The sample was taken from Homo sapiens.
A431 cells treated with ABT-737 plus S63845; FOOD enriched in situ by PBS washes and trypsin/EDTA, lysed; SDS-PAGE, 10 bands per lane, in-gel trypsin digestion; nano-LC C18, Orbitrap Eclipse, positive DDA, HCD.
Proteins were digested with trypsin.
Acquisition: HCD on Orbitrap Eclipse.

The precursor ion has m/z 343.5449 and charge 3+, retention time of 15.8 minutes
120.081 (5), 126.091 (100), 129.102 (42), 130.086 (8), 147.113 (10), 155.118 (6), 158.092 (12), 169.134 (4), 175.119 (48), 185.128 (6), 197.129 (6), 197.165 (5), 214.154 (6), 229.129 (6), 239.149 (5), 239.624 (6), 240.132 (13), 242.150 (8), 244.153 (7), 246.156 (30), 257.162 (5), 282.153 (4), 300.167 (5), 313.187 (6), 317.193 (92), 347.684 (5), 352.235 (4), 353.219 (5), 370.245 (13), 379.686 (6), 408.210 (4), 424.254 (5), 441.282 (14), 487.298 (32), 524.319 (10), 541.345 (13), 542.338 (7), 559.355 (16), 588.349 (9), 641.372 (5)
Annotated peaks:
y1	175.119
y2	246.156
y3	317.193
y4	487.298
y4^2+	244.153
y5	588.349
b2	257.162
b3	370.245
b4	441.282
y1-NH3	158.092
y2-NH3	229.129
y3-NH3	300.167
y6-H2O	641.372
b2-H2O	239.149
b2-NH3	240.132
b2-H2O^2+	120.081
b3-H2O	352.235
b3-NH3	353.219
b4-NH3	424.254
b5-H2O	524.319
int. LA	185.128
int. QL-CO	214.154
int. QL	242.150
int. QLA	313.187
imm K(ac)-NH3	126.091
Proposed sequence: KQLATK[Acetyl]AAR 90%
PTMs: acetylation on K6
Monoisotopic mass: 1027.6138 Da
Share of listed intensity explained: 76%
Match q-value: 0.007
Order not fixed by the main ion series: K1-Q2